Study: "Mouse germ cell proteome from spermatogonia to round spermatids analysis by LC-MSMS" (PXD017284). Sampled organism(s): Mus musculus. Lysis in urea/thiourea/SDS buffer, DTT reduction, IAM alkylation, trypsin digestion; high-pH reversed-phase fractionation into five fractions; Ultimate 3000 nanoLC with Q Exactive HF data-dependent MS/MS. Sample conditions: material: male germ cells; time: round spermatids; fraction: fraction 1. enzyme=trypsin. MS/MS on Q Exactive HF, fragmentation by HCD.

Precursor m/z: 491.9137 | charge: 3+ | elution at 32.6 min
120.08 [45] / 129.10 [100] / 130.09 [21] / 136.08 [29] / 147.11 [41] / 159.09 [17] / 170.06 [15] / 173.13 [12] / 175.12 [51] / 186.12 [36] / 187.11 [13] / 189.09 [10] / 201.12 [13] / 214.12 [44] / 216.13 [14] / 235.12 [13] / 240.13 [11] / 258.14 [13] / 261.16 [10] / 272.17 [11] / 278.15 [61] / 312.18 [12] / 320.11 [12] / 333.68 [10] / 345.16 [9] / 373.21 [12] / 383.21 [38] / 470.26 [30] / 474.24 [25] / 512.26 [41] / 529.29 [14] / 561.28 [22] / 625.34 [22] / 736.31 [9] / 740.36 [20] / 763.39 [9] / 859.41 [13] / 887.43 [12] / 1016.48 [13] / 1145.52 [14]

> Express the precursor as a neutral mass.
1472.719 Da [(m/z − 1.00728) × 3].

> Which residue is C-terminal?
R = arginine.

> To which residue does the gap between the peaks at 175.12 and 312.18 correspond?
The match is histidine (H): gap 137.06, residue mass 137.06.

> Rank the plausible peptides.
ISKEEFDLEAHR
Estimated probability: 0.99
Competing matches: none in contention

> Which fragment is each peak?
* 120.08 = imm F
* 173.13 = a2+
* 175.12 = y1+
* 201.12 = b2+
* 312.18 = y2+
* 383.21 = y3+
* 512.26 = y4+
* 625.34 = y5+
* 740.36 = y6+
* 887.43 = y7+
* 1016.48 = y8+
* 1145.52 = y9+

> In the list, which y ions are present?
y1, y2, y3, y4, y5, y6, y7, y8 and y9.